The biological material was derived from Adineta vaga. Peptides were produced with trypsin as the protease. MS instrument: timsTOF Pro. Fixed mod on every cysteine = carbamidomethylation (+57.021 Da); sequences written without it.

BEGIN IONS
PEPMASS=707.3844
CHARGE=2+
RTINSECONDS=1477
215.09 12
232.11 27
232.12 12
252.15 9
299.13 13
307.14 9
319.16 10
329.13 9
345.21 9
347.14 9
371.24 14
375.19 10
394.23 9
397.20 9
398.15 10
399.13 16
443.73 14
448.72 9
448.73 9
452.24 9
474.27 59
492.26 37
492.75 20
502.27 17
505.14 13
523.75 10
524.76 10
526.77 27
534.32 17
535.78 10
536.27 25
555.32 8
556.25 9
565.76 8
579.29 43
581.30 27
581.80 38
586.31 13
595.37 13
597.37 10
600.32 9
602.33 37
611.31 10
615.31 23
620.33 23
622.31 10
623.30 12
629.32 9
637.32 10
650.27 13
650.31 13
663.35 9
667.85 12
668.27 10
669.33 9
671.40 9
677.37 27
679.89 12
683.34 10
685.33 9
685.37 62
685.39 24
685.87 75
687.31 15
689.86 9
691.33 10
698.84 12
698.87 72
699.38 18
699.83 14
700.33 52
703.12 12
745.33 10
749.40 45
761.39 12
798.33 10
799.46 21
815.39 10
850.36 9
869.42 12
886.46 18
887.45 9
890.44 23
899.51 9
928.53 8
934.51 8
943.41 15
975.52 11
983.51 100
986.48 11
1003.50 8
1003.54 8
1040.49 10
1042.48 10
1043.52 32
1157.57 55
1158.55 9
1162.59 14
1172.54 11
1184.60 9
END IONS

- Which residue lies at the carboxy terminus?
  Residue: arginine (R).

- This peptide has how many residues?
  11 residues.

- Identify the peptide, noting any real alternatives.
  1. TIRDEQFIVHR (0.95)

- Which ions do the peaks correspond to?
  371.24: b3, 502.27: b8^2, 600.32: y9^2, 611.31: b10-H2O^2, 615.31: b5, 620.33: b10^2, 671.40: y5, 698.87: precursor-NH3^2, 799.46: y6, 890.44: b7, 986.48: b8-NH3, 1003.50: b8, 1043.52: y8